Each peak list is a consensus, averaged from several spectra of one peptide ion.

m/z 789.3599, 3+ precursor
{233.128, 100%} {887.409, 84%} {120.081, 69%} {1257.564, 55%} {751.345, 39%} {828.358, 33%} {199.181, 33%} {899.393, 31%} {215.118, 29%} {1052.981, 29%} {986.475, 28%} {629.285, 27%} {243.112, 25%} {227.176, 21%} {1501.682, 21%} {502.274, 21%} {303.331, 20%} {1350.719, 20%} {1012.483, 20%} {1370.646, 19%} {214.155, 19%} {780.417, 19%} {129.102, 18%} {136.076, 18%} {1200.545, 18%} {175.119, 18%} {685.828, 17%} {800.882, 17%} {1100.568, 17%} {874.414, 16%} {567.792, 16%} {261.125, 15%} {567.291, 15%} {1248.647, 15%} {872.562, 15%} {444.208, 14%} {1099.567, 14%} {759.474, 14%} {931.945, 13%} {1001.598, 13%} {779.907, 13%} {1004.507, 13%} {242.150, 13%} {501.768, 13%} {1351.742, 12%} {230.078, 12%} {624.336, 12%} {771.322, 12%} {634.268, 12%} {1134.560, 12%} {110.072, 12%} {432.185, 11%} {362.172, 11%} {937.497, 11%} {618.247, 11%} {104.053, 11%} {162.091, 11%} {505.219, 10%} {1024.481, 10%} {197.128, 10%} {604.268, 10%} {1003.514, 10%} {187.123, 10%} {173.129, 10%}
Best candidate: [Carbamyl]-AFGGGADFVMLGGMLAGHEESGGR
Estimated probability: 99%
Chemical formula: C100H152N30O33S2 | Monoisotopic mass: 2365.0579 Da | Explained intensity: 40% | Protein: GMP reductase (guaC, P60560) | Residues the ladder does not order: A1-F2, G4-D7, G13-M14, G17-H18, E19-G23
Identified fragments:
120.081  imm(F)
1257.564  y13+
751.345  y15++
828.358  y8+
899.393  y9+
1052.981  y22++
629.285  y13++
243.112  internal GGGA
1501.682  y15+
1012.483  y10+
1370.646  y14+
1200.545  y12+
175.119  y1+
685.828  y14++
800.882  y16++
874.414  y17++
242.150  internal LAG
634.268  y6+
110.072  imm(H)
362.172  internal DFV
104.053  imm(M)
1024.481  y21++

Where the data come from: The specimen is from Escherichia coli. Fragmented using HCD.